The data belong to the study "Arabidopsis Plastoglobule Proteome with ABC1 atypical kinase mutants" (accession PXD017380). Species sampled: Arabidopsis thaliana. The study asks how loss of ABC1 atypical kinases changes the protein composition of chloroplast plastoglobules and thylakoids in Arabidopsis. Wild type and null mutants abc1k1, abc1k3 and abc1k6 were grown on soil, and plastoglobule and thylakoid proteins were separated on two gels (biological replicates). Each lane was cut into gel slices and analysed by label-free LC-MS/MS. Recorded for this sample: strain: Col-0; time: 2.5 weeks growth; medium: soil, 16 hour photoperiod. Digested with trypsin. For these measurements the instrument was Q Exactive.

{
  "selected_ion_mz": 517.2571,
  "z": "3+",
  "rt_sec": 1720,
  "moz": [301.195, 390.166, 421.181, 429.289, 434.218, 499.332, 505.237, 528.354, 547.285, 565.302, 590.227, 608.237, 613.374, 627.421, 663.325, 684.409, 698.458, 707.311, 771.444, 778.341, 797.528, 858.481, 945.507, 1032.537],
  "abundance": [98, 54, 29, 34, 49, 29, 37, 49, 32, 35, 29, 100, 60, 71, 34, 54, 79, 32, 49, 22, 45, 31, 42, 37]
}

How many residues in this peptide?
Number of residues: 16.

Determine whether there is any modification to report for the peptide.
No, there is none to report.

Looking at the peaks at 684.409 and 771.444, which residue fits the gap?
The gap amounts to 87.035; the matching residue is serine (S) at residue mass 87.032.

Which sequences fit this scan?
#1 AFDSPSSSSANLAAPK: 99%

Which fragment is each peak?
{"421.181": "b4", "499.332": "y5", "565.302": "y12^2", "613.374": "y6", "684.409": "y7", "771.444": "y8", "858.481": "y9", "945.507": "y10", "1032.537": "y11"}